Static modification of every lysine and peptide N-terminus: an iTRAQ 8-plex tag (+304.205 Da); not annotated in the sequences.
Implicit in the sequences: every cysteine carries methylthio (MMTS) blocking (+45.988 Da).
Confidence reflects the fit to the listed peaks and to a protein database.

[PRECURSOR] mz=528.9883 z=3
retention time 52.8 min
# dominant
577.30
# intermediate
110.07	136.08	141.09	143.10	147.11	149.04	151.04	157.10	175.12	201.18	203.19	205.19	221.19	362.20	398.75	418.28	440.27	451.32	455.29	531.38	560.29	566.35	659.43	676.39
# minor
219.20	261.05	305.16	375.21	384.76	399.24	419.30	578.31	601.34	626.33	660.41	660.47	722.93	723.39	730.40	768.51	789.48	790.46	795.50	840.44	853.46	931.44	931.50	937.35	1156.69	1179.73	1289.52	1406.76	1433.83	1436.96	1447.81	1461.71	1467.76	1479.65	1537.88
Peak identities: 175.12 y1 +R; 577.30 y5; 676.39 y6 +V; 531.38 b2 +II; 659.43 b3 +Q; 398.75 b4++ +H; 455.29 b5++ +L; 305.16 y2-NH3; 560.29 y5-NH3; 110.07 Imm-H
Leading candidate: IIQHLVPASFR
Confidence: fairly high, 95%
Competing matches: none close
PTMs: only the fixed ones
Theoretical neutral mass: 1583.9455 Da
Share of listed intensity explained: 33%
Bonds covered: 6 of 10
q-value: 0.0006
Species: Homo sapiens

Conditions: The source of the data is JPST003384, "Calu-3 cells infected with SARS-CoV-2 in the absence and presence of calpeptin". Taxonomy: Homo sapiens. The sample: strain: Calu-3; material: cells. Proteins were subjected to digestion with trypsin. The experiment used TripleTOF 5600 as its mass spectrometer.